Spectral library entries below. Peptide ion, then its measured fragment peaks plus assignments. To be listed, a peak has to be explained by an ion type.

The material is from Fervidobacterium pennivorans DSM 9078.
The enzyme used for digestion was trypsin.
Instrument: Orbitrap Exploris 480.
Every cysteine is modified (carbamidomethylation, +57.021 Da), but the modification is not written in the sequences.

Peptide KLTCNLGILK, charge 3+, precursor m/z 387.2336
129.102|9999 (y1-18)
147.113|7734 (y1)
430.302|6376 (y4)
260.197|5737 (y2)
130.086|4226 (y1-17)
600.281|2391 (b5-17)
242.187|2246 (b2)
617.306|1848 (b5)
143.118|1754 (int(LG-28))
343.234|1644 (b3)
171.113|1589 (int(LG))
262.086|1185 (int(TC))
373.281|1057 (y3)
133.043|1036 (imm C(cam))
503.265|989 (b4)
770.387|948 (b7-17)
543.385|814 (y5)
187.144|800 (y3^2+)
197.128|672 (int(LT-18))
284.197|612 (int(LGI))
376.128|563 (int(TCN))
215.139|543 (int(LT))
275.081|464 (int(CN))
224.175|383 (b2-18)
640.403|363 (y6-17)
How sure: 99%

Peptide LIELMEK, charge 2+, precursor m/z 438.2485
129.102|9999 (y1-18)
199.180|5956 (a2)
407.195|1959 (y3)
147.113|1346 (y1)
227.175|1040 (b2)
649.322|949 (y5)
130.086|805 (y1-17)
520.279|754 (y4)
600.346|629 (b5)
762.406|546 (y6)
356.216|322 (b3)
How sure: 90%
Competing matches: ILIEMEK 10%

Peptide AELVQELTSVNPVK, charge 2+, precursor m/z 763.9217
201.086|9999 (b2)
314.169|8666 (b3)
1114.603|6474 (y10)
986.547|5151 (y9)
129.102|4316 (y1-18)
744.422|4104 (y7)
343.233|4067 (y3)
857.505|3740 (y8)
1097.581|3139 (y10-17)
457.274|2959 (y4)
147.112|2763 (y1)
215.138|2302 (int(LT))
173.091|2269 (a2)
1213.673|2217 (y11)
643.374|2192 (y6)
185.164|2025 (int(LV-28))
228.133|1618 (int(VQ))
413.238|1265 (b4)
341.220|1089 (int(LVQ))
130.085|1067 (y1-17)
243.133|1014 (int(EL))
197.127|996 (int(PV))
548.800|942 (y10-18^2+)
213.159|938 (int(LV))
258.108|895 (int(QE))
440.249|871 (y4-17)
556.343|829 (y5)
1096.596|794 (y10-18)
286.174|792 (a3)
670.340|717 (b6)
357.173|639 (int(VQE))
968.532|620 (y9-18)
How sure: 99%